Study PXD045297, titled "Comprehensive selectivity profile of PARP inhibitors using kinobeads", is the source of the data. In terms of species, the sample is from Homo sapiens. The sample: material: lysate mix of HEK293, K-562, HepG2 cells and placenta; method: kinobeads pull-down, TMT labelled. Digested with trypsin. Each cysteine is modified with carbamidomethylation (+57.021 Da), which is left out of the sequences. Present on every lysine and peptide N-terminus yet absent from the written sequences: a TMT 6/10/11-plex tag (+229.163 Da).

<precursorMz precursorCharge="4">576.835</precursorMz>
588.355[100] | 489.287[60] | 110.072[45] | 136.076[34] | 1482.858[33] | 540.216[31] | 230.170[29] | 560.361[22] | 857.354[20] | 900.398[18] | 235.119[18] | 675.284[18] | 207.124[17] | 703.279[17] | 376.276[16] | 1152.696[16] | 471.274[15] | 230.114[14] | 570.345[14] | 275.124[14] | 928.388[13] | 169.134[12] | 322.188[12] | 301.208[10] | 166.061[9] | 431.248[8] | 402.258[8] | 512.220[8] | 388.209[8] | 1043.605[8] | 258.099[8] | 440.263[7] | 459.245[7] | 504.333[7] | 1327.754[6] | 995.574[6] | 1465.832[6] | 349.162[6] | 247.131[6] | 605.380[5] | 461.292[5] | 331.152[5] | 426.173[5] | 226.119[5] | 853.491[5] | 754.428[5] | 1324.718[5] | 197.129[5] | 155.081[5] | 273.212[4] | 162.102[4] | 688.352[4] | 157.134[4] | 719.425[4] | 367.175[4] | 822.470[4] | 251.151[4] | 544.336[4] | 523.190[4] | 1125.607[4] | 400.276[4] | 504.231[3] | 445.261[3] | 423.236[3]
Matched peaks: 376.276 is y1 +K; 504.333 is y2 +Q; 605.380 is y3 +T; 719.425 is y4 +N; 1043.605 is y7 +PLN; 1482.858 is y11; 301.208 is b1 +A; 402.258 is b2 +T; 489.287 is b3 +S; 588.355 is b4 +V; 822.470 is b6 +PH; 1465.832 is y11-NH3; 471.274 is b3-H2O; 570.345 is b4-H2O; 273.212 is a1; 461.292 is a3; 560.361 is a4; 169.134 is internal VP-CO; 197.129 is internal VP; 207.124 is internal PH-CO; 230.114 is internal TQ; 235.119 is internal PH; 440.263 is internal PVSR; 110.072 is imm H; 230.170 is cleaved tag
Proposed peptide: ATSVPHPVSRPLNNTQK
Confidence in the match: near certain
Alternative assignments: none in contention
PTMs: only the fixed ones
Formula: C95[13C]8H172N28[15N]2O29
Matched intensity: 58%
Backbone bonds with an ion: 10 of 16
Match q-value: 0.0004
Specificity: one end was not made by the enzyme
Order not shown by the fragments: P5-H6, P7-R10, P11-N13